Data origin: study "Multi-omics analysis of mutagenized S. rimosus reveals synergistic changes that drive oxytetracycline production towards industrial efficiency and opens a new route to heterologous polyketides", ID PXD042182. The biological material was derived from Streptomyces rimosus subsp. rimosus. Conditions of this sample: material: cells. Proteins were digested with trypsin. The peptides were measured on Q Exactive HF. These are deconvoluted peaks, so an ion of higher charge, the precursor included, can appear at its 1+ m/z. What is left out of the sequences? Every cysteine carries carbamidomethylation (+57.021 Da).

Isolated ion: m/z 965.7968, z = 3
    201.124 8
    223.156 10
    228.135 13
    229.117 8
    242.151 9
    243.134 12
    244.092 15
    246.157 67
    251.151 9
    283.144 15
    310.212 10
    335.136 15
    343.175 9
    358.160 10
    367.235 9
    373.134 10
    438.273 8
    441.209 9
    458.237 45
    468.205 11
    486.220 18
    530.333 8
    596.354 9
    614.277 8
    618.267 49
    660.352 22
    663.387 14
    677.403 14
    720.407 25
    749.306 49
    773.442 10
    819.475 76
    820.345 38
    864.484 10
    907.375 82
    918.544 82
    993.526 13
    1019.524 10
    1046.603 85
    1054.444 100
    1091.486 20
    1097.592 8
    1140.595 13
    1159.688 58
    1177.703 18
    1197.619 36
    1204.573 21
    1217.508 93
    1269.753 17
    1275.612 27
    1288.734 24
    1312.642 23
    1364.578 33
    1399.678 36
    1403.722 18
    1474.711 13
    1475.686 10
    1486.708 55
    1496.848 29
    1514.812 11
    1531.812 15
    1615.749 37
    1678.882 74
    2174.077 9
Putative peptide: VPLAGPQGVVQLEDQFYFSAMCPDAR
Probability: 98%
Other candidates: n/a
Chemical formula: C129H195N33O39S2 | Theoretical neutral mass: 2894.3731 Da | Precursor error: -1.6 ppm | Explained intensity: 66% | Protein match: Secreted protein (SRIMR7_38475, A0ABY3ZCP7) | Protein positions: 378-403 | Measured neutral mass: 2894.369 Da | Order not fixed by the main ion series: V1-L3, A4-G5, P6-Q7, D14-Q15, P23-D24, A25-R26
Peak identities: 246.157 (y2 +AR), 458.237 (y4 +PD), 618.267 (y5 +C), 749.306 (y6 +M), 820.345 (y7 +A), 907.375 (y8 +S), 1054.444 (y9 +F), 1217.508 (y10 +Y), 1364.578 (y11 +F), 310.212 (b3 +VPL), 438.273 (b5 +AG), 663.387 (b7 +PQ), 720.407 (b8 +G), 819.475 (b9 +V), 918.544 (b10 +V), 1046.603 (b11 +Q), 1159.688 (b12 +L), 1288.734 (b13 +E), 1531.812 (b15 +DQ), 1678.882 (b16 +F), 343.175 (y3-H2O), 441.209 (y4-NH3), 228.135 (int. VQ), 242.151 (int. QL), 243.134 (int. LE), 244.092 (int. DQ), 358.160 (int. LED), 373.134 (int. EDQ), 486.220 (int. QLED)